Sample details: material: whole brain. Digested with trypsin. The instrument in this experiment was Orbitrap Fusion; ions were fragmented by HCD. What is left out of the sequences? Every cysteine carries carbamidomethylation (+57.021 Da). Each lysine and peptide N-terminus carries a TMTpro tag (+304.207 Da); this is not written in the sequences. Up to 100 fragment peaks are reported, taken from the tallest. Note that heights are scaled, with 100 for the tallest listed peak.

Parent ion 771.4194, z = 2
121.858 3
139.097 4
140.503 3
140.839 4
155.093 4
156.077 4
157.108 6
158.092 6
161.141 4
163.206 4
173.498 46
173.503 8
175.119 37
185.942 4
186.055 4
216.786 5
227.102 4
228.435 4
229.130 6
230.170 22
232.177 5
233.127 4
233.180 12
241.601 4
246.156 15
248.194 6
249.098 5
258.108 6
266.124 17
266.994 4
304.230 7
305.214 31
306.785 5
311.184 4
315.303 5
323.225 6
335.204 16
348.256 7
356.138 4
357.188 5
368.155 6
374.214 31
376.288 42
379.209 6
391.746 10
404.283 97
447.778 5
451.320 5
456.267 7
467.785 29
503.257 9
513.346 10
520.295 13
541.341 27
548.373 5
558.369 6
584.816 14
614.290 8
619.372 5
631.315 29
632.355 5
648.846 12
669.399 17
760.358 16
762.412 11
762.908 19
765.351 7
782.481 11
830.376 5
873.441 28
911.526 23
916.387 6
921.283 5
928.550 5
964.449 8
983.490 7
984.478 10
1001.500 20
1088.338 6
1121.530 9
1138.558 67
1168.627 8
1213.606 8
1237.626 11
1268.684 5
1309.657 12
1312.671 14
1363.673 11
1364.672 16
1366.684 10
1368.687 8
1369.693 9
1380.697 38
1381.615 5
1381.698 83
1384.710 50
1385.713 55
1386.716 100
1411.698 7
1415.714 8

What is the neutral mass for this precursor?
1540.824 Da = 2 × (m/z − 1.00728).

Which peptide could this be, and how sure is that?
VHQLEQEQAR
Assignment confidence: 99%

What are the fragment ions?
{"y1-H2O": 157.108, "y1-NH3": 158.092, "y1": 175.119, "y2-NH3": 229.130, "y2": 246.156, "internal EQ": 258.108, "internal HQ": 266.124, "cleaved tag": 305.214, "y3-NH3": 357.188, "y3": 374.214, "a1": 376.288, "internal HQL": 379.209, "b1": 404.283, "b5++": 456.267, "y4": 503.257, "a2": 513.346, "b6++": 520.295, "b2": 541.341, "b7++": 584.816, "y5-NH3": 614.290, "y5": 631.315, "b8++": 648.846, "b3": 669.399, "y6": 760.358, "parent-H2O++": 762.412, "parent-NH3++": 762.908, "b4": 782.481, "y7": 873.441, "b5": 911.526, "y8-H2O": 983.490, "y8-NH3": 984.478, "y8": 1001.500, "y9-NH3": 1121.530, "y9": 1138.558, "b7": 1168.627}

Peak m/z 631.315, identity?
The peak at m/z 631.315 is assigned to y5, which represents the last 5 residues (QEQAR), charge 1+.

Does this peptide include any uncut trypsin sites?
No missed cleavages.

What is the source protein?
BSD domain containing 1 (Bsdc1, A0A8I6AS17), residues 201 to 210.

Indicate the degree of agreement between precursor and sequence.
Compared with the calculated m/z (771.4214), the error amounts to -2.6 ppm.